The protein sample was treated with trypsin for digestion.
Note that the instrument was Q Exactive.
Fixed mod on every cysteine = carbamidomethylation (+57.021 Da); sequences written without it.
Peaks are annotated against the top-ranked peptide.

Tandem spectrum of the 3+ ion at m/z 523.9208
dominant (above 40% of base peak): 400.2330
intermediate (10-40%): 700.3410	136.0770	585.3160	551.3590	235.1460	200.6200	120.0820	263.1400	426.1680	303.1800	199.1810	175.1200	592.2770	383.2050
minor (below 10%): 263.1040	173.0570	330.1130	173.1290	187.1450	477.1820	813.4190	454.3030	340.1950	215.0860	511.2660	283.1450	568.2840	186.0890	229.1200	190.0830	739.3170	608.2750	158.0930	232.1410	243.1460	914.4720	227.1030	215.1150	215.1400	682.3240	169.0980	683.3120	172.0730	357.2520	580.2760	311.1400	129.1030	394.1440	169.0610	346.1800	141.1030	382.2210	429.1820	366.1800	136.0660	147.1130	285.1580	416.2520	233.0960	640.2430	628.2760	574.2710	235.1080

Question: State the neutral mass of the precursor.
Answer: 1568.741 Da. Working: subtract the proton mass 1.00728 from the m/z, then multiply by 3.

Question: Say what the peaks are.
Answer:
* 120.0820 = immonium F
* 136.0770 = immonium Y
* 141.1030 = int. PA-CO
* 158.0930 = y1-NH3
* 169.0980 = int. PA
* 173.0570 = int. DG
* 175.1200 = y1
* 186.0890 = int. GQ
* 187.1450 = int. TI-CO
* 200.6200 = y4^2
* 215.0860 = int. MT-H2O
* 215.1150 = y2-NH3
* 215.1400 = int. TI
* 229.1200 = int. ID
* 232.1410 = y2
* 233.0960 = int. MT
* 235.1080 = int. FD-CO
* 235.1460 = a2
* 263.1040 = int. FD
* 263.1400 = b2
* 283.1450 = int. YF-CO
* 303.1800 = y3
* 311.1400 = int. YF
* 346.1800 = int. MTI
* 382.2210 = a3
* 383.2050 = y4-NH3
* 394.1440 = int. FDM
* 400.2330 = y4
* 426.1680 = int. YFD
* 511.2660 = y5-NH3
* 568.2840 = y6-NH3
* 585.3160 = y6
* 682.3240 = y7-H2O
* 683.3120 = y7-NH3
* 700.3410 = y7
* 739.3170 = b6-H2O
* 813.4190 = y8
* 914.4720 = y9

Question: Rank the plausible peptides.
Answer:
1. VYFDMTIDGQPAGR (prob. 0.99)